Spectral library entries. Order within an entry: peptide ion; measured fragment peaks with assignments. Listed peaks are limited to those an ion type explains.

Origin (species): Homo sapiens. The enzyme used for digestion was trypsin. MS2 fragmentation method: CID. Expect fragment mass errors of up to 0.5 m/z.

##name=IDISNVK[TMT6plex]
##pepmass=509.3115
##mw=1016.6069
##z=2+
Mass,rel_int %,assignment
229.2,3,b2+
342.2,5,b3+
376.3,100,y1+
377.3,15,y1+ iso1
395.4,22,y5++
411.2,3,b4-H2O+
429.3,7,b4+
475.4,25,y2+
476.3,6,y2+ iso1
500.6,32,parent-H2O++
525.3,4,b5-H2O+
526.3,6,b5-NH3+
543.3,6,b5+
544.3,3,b5+ iso1
589.4,17,y3+
590.5,5,y3+ iso1
624.4,4,b6-H2O+
625.3,23,b6-NH3+
626.3,6,b6-NH3+ iso1
642.3,34,b6+
643.4,10,b6+ iso1
658.5,2,y4-H2O+
676.4,29,y4+
677.4,8,y4+ iso1
789.5,7,y5+
790.5,2,y5+ iso1
$$$$
Chance of being right: 0.95

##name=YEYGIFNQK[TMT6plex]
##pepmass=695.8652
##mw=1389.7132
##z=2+
Mass,rel_int %,assignment
293.2,11,b2+
376.3,37,y1+
377.2,14,y1+ iso1
456.2,11,b3+
504.4,21,y2+
505.4,10,y2+ iso1
550.2,100,y7++
598.4,10,a5+
618.3,31,y3+
626.4,17,b5+
687.3,32,parent-H2O++
765.5,63,y4+
773.5,12,b6+
935.6,11,y6+
$$$$
Chance of being right: 0.99